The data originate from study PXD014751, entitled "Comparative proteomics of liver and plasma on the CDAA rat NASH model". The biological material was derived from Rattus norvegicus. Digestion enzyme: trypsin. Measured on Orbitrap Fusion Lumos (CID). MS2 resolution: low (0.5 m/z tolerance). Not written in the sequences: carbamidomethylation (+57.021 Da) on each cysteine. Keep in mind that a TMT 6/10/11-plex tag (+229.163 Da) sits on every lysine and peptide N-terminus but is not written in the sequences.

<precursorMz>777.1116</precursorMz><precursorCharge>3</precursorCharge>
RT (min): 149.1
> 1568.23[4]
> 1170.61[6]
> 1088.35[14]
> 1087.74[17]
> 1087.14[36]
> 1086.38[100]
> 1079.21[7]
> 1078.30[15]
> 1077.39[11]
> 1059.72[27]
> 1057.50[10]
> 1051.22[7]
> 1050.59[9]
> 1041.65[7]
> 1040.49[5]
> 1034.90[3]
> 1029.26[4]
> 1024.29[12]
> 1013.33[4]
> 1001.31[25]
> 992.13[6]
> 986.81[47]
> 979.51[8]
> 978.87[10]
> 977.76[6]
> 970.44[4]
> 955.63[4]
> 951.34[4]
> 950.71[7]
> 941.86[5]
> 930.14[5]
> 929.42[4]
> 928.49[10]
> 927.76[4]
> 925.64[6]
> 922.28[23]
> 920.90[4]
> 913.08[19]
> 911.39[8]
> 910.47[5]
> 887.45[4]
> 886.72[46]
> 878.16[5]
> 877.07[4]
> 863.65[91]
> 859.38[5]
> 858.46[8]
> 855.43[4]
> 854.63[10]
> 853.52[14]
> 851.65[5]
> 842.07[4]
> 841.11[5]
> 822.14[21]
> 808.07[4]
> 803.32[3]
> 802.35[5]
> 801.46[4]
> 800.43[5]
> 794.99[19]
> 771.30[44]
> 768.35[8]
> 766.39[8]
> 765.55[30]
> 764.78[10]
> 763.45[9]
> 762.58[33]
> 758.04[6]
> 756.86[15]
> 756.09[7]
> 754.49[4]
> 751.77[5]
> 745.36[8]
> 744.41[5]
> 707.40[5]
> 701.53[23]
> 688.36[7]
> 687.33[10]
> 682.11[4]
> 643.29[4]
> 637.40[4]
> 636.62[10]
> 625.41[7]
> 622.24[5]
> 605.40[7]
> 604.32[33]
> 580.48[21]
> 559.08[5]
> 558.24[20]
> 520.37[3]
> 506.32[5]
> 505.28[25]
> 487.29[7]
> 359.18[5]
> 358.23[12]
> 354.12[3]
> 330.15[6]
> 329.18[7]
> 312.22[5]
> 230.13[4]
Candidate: QFVPTKIEQIEAGTPGR 99%
Mods: only the fixed ones
Molecular formula: C99[13C]8H175N25[15N]2O30
Calculated monoisotopic mass: 2328.3207 Da
Mass error: -3.3 ppm
Intensity explained: 48%
Cleavages seen: 14 of 16
Protein match: Thioredoxin reductase 1, cytoplasmic (Txnrd1, O89049)
Species: Rattus norvegicus
Measured neutral mass: 2328.313 Da
Fragment ions: 329.18 y3, 358.23 b1, 505.28 b2, 506.32 b2 M+1, 558.24 y6, 559.08 y6 M+1, 580.48 b6²⁺, 604.32 b3, 605.40 b3 M+1, 687.33 y7, 701.53 b8²⁺ or b4, 765.55 b9²⁺, 771.30 parent-H2O³⁺, 800.43 y8, 802.35 b5, 822.14 b10²⁺, 863.65 y14²⁺, 886.72 b11²⁺, 910.47 y9-H2O, 913.08 y15²⁺ or b12-H2O²⁺, 922.28 b12²⁺, 928.49 y9, 929.42 y9 M+1, 950.71 b13²⁺, 986.81 y16²⁺, 1001.31 b14²⁺, 1057.50 y10, 1078.30 b16²⁺, 1170.61 y11